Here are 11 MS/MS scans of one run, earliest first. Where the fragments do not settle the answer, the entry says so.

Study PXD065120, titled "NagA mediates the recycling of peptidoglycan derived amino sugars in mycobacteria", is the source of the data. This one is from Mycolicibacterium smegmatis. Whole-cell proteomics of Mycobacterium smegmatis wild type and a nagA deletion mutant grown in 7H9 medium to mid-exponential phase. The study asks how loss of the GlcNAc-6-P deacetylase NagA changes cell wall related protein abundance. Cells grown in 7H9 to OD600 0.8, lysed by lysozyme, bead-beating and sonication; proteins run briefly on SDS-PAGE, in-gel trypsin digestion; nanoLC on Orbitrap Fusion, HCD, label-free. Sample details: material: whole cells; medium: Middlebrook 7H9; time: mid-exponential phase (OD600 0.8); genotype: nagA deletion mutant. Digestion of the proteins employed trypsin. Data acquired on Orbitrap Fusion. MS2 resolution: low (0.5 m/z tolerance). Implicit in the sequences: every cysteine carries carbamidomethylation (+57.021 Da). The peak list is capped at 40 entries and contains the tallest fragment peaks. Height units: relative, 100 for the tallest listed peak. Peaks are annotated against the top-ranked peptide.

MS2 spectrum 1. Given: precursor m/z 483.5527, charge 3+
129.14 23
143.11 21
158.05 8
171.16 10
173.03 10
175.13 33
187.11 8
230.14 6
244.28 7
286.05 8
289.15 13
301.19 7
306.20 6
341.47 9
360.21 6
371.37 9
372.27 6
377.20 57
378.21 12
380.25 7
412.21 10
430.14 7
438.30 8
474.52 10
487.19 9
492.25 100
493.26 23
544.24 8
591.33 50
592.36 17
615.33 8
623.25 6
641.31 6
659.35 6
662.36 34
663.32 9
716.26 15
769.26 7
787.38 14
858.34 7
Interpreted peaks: y1-NH3 (158.05); b2 (173.03); y1 (175.13); b5 2+ (244.28); y2-NH3 (289.15); b3 (301.19); y2 (306.20); y3-NH3 (360.21); y3 (377.20); y3 isotope (378.21); b4-H2O (412.21); b5 (487.19); y4 (492.25); y4 isotope (493.26); b6 (544.24); y5 (591.33); y5 isotope (592.36); b7-H2O (641.31); b7 (659.35); y6 (662.36); y6 isotope (663.32); b8 (716.26); b9-H2O (769.26); b9 (787.38); b10 (858.34)
Sequences that fit:
  GDKEGGDGAAVDAMR (confidence 99%)

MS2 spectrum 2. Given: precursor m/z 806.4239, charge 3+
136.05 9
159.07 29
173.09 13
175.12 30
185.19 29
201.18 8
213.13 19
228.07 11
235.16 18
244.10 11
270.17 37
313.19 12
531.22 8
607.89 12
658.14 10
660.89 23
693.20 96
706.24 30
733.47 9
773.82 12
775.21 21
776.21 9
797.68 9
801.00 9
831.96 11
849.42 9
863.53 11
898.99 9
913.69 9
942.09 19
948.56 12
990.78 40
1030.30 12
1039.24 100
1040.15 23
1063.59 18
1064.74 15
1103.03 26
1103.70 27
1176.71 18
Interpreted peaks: immonium Y (136.05); y1 (175.12); a2 (185.19); b2 (213.13); b3 (270.17); y2-H2O or a4 (313.19); y11 2+ (607.89); y18 3+ (660.89); y19 3+ (693.20); y14 2+ (775.21); y15 2+ (831.96); y16 2+ (913.69); y17 2+ (942.09); y18 2+ (990.78); y19 2+ (1039.24); y21 2+ (1103.03)
Sequences that fit:
  LVGAPPGYIGYDQGGQLTEAVRR (confidence 90%)

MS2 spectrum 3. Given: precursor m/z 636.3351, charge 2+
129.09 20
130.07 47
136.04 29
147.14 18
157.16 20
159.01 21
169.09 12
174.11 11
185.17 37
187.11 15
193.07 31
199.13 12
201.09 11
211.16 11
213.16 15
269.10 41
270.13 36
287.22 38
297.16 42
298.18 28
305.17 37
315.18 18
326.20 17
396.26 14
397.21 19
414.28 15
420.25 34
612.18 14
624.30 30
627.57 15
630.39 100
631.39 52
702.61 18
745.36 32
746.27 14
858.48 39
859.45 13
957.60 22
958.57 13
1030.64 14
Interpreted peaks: y1-H2O (129.09); y1-NH3 (130.07); y1 (147.14); immonium W (159.01); a2 (287.22); b2-H2O (297.16); y3 (305.17); b2 (315.18); b3-H2O (396.26); b3-NH3 (397.21); b3 (414.28); y4 (420.25); b5-H2O (624.30); parent-H2O 2+ (627.57); y6 (630.39); y6 isotope (631.39); y7 (745.36); y7 isotope (746.27); y8 (858.48); y8 isotope (859.45); y9 (957.60); y9 isotope (958.57)
Sequences that fit:
  QWVIDPIDGTK (confidence 99%)

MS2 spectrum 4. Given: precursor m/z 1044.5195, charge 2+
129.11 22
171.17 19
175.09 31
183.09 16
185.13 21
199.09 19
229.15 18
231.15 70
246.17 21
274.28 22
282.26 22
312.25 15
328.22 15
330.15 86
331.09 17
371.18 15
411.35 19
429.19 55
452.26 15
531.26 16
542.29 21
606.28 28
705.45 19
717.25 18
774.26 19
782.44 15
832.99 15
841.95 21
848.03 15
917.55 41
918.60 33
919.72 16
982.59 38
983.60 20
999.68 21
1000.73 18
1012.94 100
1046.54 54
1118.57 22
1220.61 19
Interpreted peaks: y1-H2O (129.11); b2 (231.15); b3-H2O (312.25); b3 (330.15); b4-H2O (411.35); b4 (429.19); b5 (542.29); y6-H2O (717.25); y9 (1046.54)
Sequences that fit:
  TEVVIDFTHPDVVM[+15.9949]DNLK (confidence 90%)

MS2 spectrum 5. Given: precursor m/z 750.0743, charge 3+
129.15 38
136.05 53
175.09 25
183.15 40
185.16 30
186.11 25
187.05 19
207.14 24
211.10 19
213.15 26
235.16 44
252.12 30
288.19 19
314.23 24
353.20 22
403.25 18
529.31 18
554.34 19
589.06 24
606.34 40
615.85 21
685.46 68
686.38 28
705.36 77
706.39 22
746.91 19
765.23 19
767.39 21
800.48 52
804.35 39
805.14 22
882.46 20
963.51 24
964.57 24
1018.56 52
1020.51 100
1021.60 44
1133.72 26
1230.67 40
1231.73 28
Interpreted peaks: immonium Y (136.05); y1 (175.09); b2 (252.12); b7 2+ (353.20); y5 (529.31); b6 (606.34); y12 2+ (615.85); y7 (685.46); y7 isotope (686.38); b7 (705.36); b7 isotope (706.39); y8 (800.48); b8 (804.35); y9 (963.51); b10 (1018.56); y10 (1020.51); y10 isotope (1021.60); y11 (1133.72); y12 (1230.67); y12 isotope (1231.73)
Sequences that fit:
  NHPSVAVVVDPLGYDGVLAAVR (confidence 99%)

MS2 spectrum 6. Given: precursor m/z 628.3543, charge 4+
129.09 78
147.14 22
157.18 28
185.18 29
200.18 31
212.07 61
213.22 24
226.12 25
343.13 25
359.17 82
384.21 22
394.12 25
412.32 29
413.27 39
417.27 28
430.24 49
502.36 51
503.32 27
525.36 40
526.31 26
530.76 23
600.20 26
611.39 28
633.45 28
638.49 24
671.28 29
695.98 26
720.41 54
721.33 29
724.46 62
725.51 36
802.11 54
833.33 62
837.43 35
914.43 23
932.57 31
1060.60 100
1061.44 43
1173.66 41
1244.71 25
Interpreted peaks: y1-H2O (129.09); y1 (147.14); b2 (200.18); y7 2+ (417.27); y4 (502.36); y10 2+ (530.76); b7 (611.39); y5 (633.45); y6 (720.41); y6 isotope (721.33); b8 (724.46); b8 isotope (725.51); y15 2+ (802.11); y7 (833.33); y16 2+ or b9 (837.43); y8-H2O (914.43); y8 (932.57); y10 (1060.60); y10 isotope (1061.44); y11 (1173.66); y12 (1244.71)
Sequences that fit:
  AKPGASVLIAPNFAIGAVLSMHFAK (confidence 99%)

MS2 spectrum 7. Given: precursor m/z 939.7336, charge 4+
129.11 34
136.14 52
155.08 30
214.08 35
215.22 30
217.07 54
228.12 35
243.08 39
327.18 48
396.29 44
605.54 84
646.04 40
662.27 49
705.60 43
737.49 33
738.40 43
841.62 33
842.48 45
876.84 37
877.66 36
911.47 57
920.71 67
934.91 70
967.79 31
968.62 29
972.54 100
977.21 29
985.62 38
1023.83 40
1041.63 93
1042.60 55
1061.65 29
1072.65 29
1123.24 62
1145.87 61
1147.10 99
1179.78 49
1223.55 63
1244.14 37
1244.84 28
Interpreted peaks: a1 (129.11); immonium Y (136.14); b3 (327.18); b11 2+ (605.54); b13 2+ (705.60); b17 2+ (841.62); y8 (842.48); b18 2+ (876.84); b19 2+ (920.71); b28 3+ (972.54); b20 2+ (977.21); b9 (985.62); b30 3+ (1023.83); b21 2+ (1041.63); b31 3+ (1061.65); b10 (1072.65); b22 2+ (1123.24); b23 2+ (1179.78); b24 2+ (1244.14)
Sequences that fit:
  RLGLPEDGFSHISTGGGASLEYLEGKELPGIQVLES (confidence 99%)

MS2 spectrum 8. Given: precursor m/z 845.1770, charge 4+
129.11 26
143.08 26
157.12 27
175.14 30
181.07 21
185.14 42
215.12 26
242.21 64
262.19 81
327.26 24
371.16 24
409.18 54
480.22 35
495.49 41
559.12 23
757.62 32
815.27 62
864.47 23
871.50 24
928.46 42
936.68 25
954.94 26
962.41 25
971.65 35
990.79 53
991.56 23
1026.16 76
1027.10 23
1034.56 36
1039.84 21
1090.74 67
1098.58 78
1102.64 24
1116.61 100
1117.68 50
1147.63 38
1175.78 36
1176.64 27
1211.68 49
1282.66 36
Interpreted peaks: y1-H2O (129.11); y2 (262.19); b10 2+ (495.49); a9 (864.47); y19 2+ (954.94); y21 2+ or b32 3+ (1039.84); b11 (1102.64); b13-H2O (1282.66)
Sequences that fit:
  GEHLEPGDGPIVVGIDDSPAAEHALAAALELADK (confidence 50%)

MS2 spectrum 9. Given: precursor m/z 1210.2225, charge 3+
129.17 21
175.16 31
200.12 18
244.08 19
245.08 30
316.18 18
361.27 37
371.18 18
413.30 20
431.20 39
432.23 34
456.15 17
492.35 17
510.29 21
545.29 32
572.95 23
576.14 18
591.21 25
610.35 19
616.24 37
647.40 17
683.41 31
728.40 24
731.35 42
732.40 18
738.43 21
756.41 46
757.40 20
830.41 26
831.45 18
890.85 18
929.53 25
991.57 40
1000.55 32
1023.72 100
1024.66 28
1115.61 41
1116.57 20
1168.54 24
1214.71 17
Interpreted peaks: y1 (175.16); y3 (361.27); y4 (432.23); b5 (510.29); y5 (545.29); b6-H2O (591.21); y6 (616.24); a7 (728.40); y7 (731.35); y7 isotope (732.40); b7-H2O (738.43); b7 (756.41); b7 isotope (757.40); y8 (830.41); y8 isotope (831.45); y9 (929.53); y10 (1000.55); y21 2+ (1023.72); y11 (1115.61); y11 isotope (1116.57); b11 (1168.54); y12 (1214.71)
Sequences that fit:
  EGVHSVFPDAECVGVPM[+15.9949]ADGGEGTVDAVVDALAGER (confidence 90%)

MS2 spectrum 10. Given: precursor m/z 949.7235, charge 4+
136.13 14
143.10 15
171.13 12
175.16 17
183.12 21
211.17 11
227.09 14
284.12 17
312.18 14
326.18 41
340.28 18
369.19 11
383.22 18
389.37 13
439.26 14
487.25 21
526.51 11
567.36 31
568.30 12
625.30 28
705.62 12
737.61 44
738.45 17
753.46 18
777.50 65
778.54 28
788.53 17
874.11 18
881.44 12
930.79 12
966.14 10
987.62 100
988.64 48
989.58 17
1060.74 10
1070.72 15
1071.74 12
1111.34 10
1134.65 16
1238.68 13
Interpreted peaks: immonium Y (136.13); y1 (175.16); b3 (284.12); y2 (312.18); a4 (369.19); y3 (383.22); y7 2+ (389.37); y5 (567.36); y5 isotope (568.30); b6 (625.30); y13 2+ (737.61); b7 (753.46); y7 (777.50); y7 isotope (778.54); y16 2+ (874.11); b9 (881.44); y17 2+ (930.79); y18 2+ (966.14); y9 (987.62); y9 isotope (988.64); y10 (1134.65); b13 (1238.68)
Sequences that fit:
  ADPLDLQGAGDQGLM[+15.9949]FGYAIGDTPELM[+15.9949]PLPIALAHR (confidence 90%)

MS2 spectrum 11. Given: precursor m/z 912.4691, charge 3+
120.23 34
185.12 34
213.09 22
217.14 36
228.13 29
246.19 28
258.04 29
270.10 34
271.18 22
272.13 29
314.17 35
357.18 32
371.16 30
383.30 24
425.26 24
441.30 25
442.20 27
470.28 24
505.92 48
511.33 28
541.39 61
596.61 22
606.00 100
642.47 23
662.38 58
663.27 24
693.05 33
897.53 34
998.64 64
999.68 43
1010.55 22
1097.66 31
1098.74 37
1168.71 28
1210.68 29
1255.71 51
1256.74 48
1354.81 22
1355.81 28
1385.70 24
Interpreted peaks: immonium F (120.23); b3 (228.13); y2 (246.19); a6 (441.30); y6 (662.38); y6 isotope (663.27); y13 2+ (693.05); y20 2+ (1098.74)
Sequences that fit:
  VAGAVAASDAFFPFPDGLQVLTEADVK (confidence 60%)